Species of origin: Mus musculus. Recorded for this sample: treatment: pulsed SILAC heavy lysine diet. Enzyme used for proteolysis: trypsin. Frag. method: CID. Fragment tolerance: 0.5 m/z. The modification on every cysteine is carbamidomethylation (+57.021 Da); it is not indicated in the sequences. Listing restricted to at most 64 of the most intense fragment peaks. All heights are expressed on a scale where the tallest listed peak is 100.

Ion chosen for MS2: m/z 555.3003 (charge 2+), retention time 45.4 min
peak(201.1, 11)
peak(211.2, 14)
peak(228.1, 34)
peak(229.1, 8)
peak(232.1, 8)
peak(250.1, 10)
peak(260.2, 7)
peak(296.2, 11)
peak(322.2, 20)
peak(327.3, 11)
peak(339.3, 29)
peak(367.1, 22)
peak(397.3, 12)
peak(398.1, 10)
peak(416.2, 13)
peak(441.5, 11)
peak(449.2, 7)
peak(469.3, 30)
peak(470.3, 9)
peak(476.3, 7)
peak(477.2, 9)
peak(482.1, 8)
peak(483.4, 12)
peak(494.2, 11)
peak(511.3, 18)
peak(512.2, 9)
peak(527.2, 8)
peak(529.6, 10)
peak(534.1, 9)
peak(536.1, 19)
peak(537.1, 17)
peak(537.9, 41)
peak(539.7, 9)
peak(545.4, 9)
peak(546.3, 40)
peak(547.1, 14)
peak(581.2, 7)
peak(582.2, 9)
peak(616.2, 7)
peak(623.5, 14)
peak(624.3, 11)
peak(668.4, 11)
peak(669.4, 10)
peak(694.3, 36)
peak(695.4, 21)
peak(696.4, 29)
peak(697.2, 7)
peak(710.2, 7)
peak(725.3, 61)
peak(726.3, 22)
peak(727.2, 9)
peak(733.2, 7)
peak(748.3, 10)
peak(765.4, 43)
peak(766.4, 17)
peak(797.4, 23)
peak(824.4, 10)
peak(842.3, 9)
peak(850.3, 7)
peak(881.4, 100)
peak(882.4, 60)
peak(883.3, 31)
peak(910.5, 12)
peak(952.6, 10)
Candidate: EVGVDVNFPK(+6) 99%
Modifications: a heavy SILAC label on K10
Intensity explained: 38%
Bond coverage: 6 of 9
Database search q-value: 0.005
From protein: AHNAK nucleoprotein (Ahnak, E9Q616)
Location: 5450-5459
Neutral mass: 1108.586 Da
Annotation:
m/z 881.4: y8
m/z 725.3: y6
m/z 882.4: y8 13C
m/z 546.3: precursor-H2O(2+)
m/z 726.3: y6 13C
m/z 367.1: b4-H2O
m/z 511.3: y4
m/z 211.2: b2-H2O
m/z 397.3: y3
m/z 494.2: y4-NH3
m/z 441.5: y8(2+)
m/z 201.1: a2
m/z 824.4: y7
m/z 250.1: y2
m/z 842.3: b8-H2O
m/z 482.1: b5-H2O
m/z 232.1: y2-H2O
m/z 581.2: b6-H2O